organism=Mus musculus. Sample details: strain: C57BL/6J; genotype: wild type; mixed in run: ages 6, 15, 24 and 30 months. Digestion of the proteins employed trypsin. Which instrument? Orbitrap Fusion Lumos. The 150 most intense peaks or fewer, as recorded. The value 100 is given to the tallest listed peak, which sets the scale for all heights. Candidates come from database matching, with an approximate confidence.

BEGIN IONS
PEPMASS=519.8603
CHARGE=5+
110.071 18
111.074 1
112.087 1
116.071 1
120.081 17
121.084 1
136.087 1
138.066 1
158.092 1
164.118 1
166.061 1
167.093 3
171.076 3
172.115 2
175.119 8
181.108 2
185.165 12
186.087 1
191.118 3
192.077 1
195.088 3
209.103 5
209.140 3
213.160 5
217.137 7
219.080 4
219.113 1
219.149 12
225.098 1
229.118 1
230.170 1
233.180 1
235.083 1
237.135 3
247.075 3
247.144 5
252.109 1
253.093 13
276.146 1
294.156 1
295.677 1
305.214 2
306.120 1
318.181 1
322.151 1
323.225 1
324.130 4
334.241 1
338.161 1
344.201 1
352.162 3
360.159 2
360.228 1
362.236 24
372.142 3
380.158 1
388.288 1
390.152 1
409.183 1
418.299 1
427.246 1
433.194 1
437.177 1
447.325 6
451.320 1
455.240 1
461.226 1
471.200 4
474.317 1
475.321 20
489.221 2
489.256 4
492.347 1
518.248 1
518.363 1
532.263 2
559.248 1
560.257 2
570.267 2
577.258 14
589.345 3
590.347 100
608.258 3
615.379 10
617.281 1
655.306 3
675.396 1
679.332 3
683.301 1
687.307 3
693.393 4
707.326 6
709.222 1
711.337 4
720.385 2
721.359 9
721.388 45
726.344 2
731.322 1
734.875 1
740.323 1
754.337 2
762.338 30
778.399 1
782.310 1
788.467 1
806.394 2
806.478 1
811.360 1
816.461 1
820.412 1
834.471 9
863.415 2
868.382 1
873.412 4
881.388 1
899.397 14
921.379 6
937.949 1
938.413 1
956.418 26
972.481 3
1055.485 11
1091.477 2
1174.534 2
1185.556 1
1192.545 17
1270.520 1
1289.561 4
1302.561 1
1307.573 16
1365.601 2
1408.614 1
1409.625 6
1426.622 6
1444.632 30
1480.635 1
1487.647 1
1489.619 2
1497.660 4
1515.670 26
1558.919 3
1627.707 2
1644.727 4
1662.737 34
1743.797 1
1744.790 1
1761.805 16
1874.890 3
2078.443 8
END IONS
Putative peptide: (tmtpro)-GLDMLVFAHDHVGHGQSEGER - high
Mods: a TMTpro tag on the N-terminus
Explained intensity: 80%
Source protein: Monoglyceride lipase (Mgll, O35678)
Organism: Mus musculus
Measured neutral mass: 2594.265 Da
Peak annotations:
imm H	110.071
imm H isotope	111.074
imm R-NH3	112.087
imm F	120.081
imm F isotope	121.084
y1-NH3	158.092
internal GH-CO	167.093
y1	175.119
internal AH-CO	181.108
internal LV-CO	185.165
internal GQ	186.087
internal FA-CO	191.118
internal GH	195.088
internal AH	209.103
internal HV-CO	209.140
internal LV	213.160
internal DM-CO	219.080
internal FA	219.113
internal VF-CO	219.149
internal HD-CO	225.098
internal LD	229.118
internal HV	237.135
internal DM	247.075
internal VF	247.144
internal GHG	252.109
internal HD	253.093
internal HVG	294.156
intact tag	305.214
internal VFA	318.181
internal AHD	324.130
a1	334.241
internal MLV	344.201
internal DHV	352.162
internal LDM	360.159
internal LVF	360.228
b1	362.236
internal HDH	390.152
internal DHVG	409.183
a2	447.325
internal VFAH	455.240
internal FAHD	471.200
b2	475.321
internal HDHV	489.221
y5-H2O	559.248
y5	577.258
b3	590.347
y6-H2O	687.307
a4	693.393
b4	721.388
y7	762.338
a5	806.478
b5-H2O	816.461
b5	834.471
y8-H2O	881.388
y8	899.397
y17^2+	937.949
y9-H2O	938.413
y9	956.418
y10	1055.485
y11-H2O	1174.534
y11	1192.545
y12-H2O	1289.561
y12	1307.573
y13-H2O	1426.622
y13	1444.632
y14-H2O	1497.660
y14	1515.670
y15-H2O	1644.727
y15	1662.737
y16-H2O	1743.797
y16-H2O isotope	1744.790
y16	1761.805
y17	1874.890